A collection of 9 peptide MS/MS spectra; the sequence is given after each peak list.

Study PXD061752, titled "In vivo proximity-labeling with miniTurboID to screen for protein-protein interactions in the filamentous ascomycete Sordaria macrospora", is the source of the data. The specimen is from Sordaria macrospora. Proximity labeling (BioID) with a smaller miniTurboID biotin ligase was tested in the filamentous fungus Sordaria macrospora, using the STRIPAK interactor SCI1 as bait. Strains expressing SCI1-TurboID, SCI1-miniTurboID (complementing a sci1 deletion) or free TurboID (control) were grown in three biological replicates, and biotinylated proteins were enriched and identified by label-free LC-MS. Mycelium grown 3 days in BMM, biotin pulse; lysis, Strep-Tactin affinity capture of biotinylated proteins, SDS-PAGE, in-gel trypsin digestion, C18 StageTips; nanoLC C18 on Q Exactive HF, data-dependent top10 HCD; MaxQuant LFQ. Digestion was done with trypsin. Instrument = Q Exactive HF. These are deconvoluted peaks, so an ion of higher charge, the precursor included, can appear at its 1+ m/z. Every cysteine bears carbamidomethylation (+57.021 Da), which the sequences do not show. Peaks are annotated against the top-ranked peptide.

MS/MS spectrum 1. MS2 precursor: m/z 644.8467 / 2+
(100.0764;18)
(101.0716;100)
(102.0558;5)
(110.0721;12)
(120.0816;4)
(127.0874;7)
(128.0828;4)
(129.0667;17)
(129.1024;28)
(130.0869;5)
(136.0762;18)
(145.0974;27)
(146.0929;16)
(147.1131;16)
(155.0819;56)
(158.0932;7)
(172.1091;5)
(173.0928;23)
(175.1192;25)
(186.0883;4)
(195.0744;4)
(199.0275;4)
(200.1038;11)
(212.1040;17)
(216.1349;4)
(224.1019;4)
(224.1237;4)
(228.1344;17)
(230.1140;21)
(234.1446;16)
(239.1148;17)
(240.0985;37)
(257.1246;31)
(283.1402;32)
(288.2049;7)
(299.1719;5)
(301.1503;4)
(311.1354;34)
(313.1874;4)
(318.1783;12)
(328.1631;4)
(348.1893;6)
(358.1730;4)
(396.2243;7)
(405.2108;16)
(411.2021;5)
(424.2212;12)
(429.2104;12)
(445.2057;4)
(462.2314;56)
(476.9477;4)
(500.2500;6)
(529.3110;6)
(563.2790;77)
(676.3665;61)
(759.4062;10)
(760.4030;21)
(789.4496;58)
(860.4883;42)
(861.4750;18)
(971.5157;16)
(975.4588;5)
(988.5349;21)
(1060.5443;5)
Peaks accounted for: 147.1131 y1 +K | 234.1446 y2 +S | 348.1893 y3 +N | 405.2108 y4 +G | 462.2314 y5 +G | 563.2790 y6 +T | 676.3665 y7 +L | 789.4496 y8 +L | 860.4883 y9 +A | 988.5349 y10 +Q | 173.0928 b2 +AT | 301.1503 b3 +Q | 429.2104 b4 +Q | 500.2500 b5 +A | 129.1024 y1-H2O | 130.0869 y1-NH3 | 216.1349 y2-H2O | 445.2057 y5-NH3 | 971.5157 y10-NH3 | 155.0819 b2-H2O | 283.1402 b3-H2O | 411.2021 b4-H2O | 145.0974 a2 | 172.1091 internal-QA-CO | 200.1038 internal-QA | 212.1040 internal-TQ-H2O | 230.1140 internal-TQ | 257.1246 internal-QQ | 313.1874 internal-QAL | 328.1631 internal-QQA | 358.1730 internal-TQQ | 101.0716 imm. Q
Matches:
1. ATQQALLTGGNSK	0.99
Mass error: +0.4 ppm
From protein: Phosphoglycerate mutase family domain protein (SMACR_02521, A0A8S8ZQ19)
Protein positions: 231-243

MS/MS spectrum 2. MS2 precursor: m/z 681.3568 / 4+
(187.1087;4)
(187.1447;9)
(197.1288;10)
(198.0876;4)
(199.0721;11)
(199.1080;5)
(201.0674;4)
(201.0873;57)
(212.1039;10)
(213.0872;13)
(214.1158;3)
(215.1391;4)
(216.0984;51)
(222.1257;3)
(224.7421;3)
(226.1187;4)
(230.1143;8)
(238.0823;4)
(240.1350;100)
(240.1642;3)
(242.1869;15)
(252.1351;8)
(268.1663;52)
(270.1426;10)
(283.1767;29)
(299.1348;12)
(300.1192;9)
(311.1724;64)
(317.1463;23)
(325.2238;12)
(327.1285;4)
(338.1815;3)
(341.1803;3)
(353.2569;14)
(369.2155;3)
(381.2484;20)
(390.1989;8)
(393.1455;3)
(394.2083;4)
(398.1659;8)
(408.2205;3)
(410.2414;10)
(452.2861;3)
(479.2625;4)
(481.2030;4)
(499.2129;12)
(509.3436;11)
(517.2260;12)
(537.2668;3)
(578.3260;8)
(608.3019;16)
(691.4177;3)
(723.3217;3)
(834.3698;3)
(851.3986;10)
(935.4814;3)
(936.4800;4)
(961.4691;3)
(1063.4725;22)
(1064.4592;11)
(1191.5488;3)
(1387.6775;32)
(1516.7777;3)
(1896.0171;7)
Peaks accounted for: 390.1989 y3 +NEK | 537.2668 y4 +F | 608.3019 y5 +A | 723.3217 y6 +D | 851.3986 y7 +Q | 1063.4725 y9 +PD | 1191.5488 y10 +K | 1387.6775 y12 +PV | 1896.0171 y17 | 201.0873 b2 +AE | 517.2260 b5 +SQT | 834.3698 y7-NH3 | 398.1659 b4-H2O | 499.2129 b5-H2O | 240.1350 internal-PAA | 252.1351 internal-TPA-H2O | 268.1663 internal-PAV | 270.1426 internal-TPA | 299.1348 internal-SQT-H2O | 311.1724 internal-PAAA | 317.1463 internal-SQT | 325.2238 internal-KPV | 341.1803 internal-KPD | 381.2484 internal-PAVI | 479.2625 internal-PAAAPA | 509.3436 internal-PAVIK
Matches:
1. AESQTPAAAPAVIKPVKPDQDAFNEK	0.90
Mass error: +0.3 ppm
From protein: Nuclear segregation protein (SMACR_01685, A0A8S9A1Y0)
Protein positions: 2-27

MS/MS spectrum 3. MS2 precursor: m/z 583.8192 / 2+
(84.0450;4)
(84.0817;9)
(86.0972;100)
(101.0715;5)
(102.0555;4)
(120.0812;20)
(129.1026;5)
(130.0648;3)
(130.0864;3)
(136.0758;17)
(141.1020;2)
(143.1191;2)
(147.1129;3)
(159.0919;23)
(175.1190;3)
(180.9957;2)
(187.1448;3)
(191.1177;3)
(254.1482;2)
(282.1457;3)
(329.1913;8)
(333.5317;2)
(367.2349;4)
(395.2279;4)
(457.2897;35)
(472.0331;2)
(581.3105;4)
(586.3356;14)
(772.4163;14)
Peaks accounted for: 147.1129 y1 +K | 457.2897 y4 +PGR | 586.3356 y5 +E | 772.4163 y6 +W | 282.1457 b3 +[-17.0265]-QVA | 395.2279 b4 +L | 581.3105 b5 +W | 129.1026 y1-H2O | 130.0864 y1-NH3 | 84.0450 a1 | 254.1482 a3 | 367.2349 a4 | 84.0817 imm. K-NH3 | 86.0972 imm. L/I | 101.0715 imm. Q | 102.0555 imm. E | 159.0919 imm. W
Matches:
1. [-17.0265]-QVALWEPGRK	0.99
Mass error: -0.5 ppm
From protein: Coronin (SMACR_02227, A0A8S8ZN49)
Protein positions: 249-258

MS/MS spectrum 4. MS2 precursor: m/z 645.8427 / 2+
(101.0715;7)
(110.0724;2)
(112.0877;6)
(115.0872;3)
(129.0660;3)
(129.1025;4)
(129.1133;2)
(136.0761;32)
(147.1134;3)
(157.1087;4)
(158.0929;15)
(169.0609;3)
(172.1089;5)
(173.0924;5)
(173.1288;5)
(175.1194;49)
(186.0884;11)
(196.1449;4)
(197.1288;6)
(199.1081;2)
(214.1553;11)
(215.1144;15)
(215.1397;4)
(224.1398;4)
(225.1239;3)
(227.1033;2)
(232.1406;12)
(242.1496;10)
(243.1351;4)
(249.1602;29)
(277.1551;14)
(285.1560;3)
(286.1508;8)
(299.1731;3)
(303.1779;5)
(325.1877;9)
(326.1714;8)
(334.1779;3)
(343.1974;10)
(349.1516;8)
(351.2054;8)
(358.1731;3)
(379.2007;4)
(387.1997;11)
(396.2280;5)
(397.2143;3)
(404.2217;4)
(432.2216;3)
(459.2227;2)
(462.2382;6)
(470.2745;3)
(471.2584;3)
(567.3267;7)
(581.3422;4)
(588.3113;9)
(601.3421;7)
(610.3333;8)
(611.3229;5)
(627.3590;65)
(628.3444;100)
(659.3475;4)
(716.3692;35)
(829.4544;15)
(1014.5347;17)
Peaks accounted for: 175.1194 y1 +R | 232.1406 y2 +G | 432.2216 y4 +AE | 588.3113 y6 +GV | 659.3475 y7 +A | 716.3692 y8 +G | 829.4544 y9 +I | 1014.5347 y11 +GQ | 277.1551 b2 +LY | 334.1779 b3 +G | 462.2382 b4 +Q | 157.1087 y1-H2O | 158.0929 y1-NH3 | 215.1144 y2-NH3 | 249.1602 a2 | 129.0660 internal-GA | 186.0884 internal-GQ | 214.1553 internal-QI-CO | 242.1496 internal-QI | 285.1560 internal-GAGV | 299.1731 internal-GQI | 349.1516 internal-YGQ | 101.0715 imm. Q | 112.0877 imm. R-NH3 | 129.1133 imm. R | 136.0761 imm. Y
Matches:
1. LYGQIGAGVAEGR	0.98
Mass error: -1.5 ppm
From protein: Multifunctional fusion protein (SMACR_02805, A0A8S9A1V2)
Protein positions: 324-336

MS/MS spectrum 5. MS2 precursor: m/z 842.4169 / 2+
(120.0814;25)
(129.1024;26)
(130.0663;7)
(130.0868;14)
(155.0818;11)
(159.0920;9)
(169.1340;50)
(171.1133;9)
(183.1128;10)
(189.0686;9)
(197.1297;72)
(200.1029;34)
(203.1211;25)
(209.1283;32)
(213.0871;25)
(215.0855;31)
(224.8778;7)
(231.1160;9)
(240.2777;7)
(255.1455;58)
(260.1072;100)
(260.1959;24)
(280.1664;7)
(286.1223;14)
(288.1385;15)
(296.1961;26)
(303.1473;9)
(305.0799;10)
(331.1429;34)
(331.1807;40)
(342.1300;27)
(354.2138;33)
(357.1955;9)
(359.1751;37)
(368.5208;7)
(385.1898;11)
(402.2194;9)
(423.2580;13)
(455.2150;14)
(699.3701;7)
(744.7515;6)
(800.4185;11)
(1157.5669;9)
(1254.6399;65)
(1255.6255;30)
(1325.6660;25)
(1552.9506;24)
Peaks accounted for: 260.1959 y2 +LK | 423.2580 y3 +Y | 699.3701 y5 +FE | 800.4185 y6 +T | 1157.5669 y9 +DEI | 1254.6399 y10 +P | 1325.6660 y11 +A | 260.1072 b3 +AGM | 359.1751 b4 +V | 129.1024 y1-H2O | 130.0868 y1-NH3 | 331.1807 a4 | 288.1385 internal-GMV | 342.1300 internal-PDE | 455.2150 internal-PDEI | 120.0814 imm. F
Matches:
1. AGMVAPDEITFEYLK	0.99
Mass error: -2.0 ppm
From protein: 3-isopropylmalate dehydratase (SMACR_01760, A0A8S8ZY95)
Protein positions: 242-256

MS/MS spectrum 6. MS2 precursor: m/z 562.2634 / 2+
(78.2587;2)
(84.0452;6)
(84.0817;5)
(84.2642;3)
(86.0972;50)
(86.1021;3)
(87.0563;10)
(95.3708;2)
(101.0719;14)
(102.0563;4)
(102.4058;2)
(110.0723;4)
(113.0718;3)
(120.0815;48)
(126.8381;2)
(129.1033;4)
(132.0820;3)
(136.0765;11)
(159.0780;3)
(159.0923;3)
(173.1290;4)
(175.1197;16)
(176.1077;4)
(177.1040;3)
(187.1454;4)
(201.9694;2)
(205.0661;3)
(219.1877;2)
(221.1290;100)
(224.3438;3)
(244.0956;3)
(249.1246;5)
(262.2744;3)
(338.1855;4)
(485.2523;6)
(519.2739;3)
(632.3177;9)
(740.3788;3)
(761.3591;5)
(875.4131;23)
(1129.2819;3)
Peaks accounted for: 175.1197 y1 +R | 338.1855 y2 +Y | 485.2523 y3 +F | 632.3177 y4 +F | 761.3591 y5 +E | 875.4131 y6 +N | 249.1246 b2 +TF | 221.1290 a2 | 244.0956 internal-NE | 84.0452 imm. E-H2O | 87.0563 imm. N | 102.0563 imm. E | 120.0815 imm. F | 136.0765 imm. Y
Matches:
1. TFNEFFYR	0.99
Mass error: -1.1 ppm
From protein: Phosphatidylserine decarboxylase proenzyme 2 (PSD2, A0A8S9A5E1)
Protein positions: 794-801

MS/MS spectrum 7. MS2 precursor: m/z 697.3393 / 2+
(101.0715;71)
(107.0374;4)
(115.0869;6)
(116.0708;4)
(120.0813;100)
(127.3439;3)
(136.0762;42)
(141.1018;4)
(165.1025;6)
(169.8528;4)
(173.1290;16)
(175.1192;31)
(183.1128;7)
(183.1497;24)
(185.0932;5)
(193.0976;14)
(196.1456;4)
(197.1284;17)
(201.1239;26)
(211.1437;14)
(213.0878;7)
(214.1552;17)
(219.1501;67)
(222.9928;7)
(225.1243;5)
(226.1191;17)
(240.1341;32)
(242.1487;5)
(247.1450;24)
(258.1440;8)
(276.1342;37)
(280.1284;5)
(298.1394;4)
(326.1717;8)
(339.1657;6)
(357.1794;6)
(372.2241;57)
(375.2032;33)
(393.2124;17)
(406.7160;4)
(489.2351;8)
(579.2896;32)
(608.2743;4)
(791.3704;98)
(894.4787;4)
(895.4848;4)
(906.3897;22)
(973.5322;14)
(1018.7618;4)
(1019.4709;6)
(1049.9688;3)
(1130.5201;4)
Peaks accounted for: 175.1192 y1 +R | 579.2896 y4 +FQE | 791.3704 y6 +PD | 906.3897 y7 +D | 247.1450 b2 +VF | 375.2032 b3 +Q | 1130.5201 y9-NH3 | 219.1501 a2 | 185.0932 internal-DP-CO | 213.0878 internal-DP | 214.1552 internal-QI-CO | 242.1487 internal-QI | 276.1342 internal-FQ | 326.1717 internal-IDP | 357.1794 internal-QID | 101.0715 imm. Q | 120.0813 imm. F
Matches:
1. VFQIDPDFQER	0.99
Mass error: -2.4 ppm
From protein: Phosphatidylinositol 4-kinase (SMACR_01788, A0A8S9A2V2)
Protein positions: 540-550

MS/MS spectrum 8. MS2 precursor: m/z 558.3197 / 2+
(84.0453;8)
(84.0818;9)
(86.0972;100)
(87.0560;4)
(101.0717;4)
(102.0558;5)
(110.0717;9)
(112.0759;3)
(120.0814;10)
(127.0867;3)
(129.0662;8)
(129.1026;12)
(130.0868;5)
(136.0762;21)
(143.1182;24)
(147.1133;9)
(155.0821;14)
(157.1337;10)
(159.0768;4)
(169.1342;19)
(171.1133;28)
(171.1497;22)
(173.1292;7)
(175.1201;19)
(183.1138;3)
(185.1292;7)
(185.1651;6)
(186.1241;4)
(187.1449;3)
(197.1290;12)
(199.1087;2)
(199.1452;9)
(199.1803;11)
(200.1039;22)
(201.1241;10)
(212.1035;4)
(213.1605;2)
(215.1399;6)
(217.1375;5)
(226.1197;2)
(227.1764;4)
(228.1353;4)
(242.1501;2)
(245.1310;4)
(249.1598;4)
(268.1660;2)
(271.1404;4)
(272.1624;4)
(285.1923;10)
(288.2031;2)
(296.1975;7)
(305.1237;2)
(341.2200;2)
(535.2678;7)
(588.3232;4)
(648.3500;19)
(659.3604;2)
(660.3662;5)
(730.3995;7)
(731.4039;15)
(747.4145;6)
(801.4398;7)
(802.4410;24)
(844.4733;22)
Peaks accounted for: 175.1201 y1 +R | 288.2031 y2 +L | 535.2678 y4 +SC | 648.3500 y5 +L | 747.4145 y6 +V | 844.4733 y7 +P | 171.1133 b2 +AV | 272.1624 b3 +T | 730.3995 y6-NH3 | 143.1182 a2 | 86.0972 imm. L/I
Matches:
1. AVTPVLSCLR	0.90
Mass error: +7.1 ppm
From protein: Ubiquitin-like 1-activating enzyme E1A (spd1, A0A8S8ZGK6)
Protein positions: 262-271

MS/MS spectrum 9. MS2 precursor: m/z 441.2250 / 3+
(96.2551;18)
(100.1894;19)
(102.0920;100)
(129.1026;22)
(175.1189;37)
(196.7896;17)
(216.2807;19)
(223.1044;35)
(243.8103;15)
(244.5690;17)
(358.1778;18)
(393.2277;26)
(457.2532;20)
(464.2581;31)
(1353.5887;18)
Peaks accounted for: 175.1189 y1 +R | 393.2277 y3 +AF | 464.2581 y4 +A | 358.1778 b3 +RSN | 457.2532 b4 +V
Matches:
1. RSNVTGNEAAFR	0.90
Mass error: -0.2 ppm
From protein: Hyaluronan/mRNA-binding protein domain-containing protein (SMACR_05296, A0A8S8ZNC7)
Protein positions: 58-69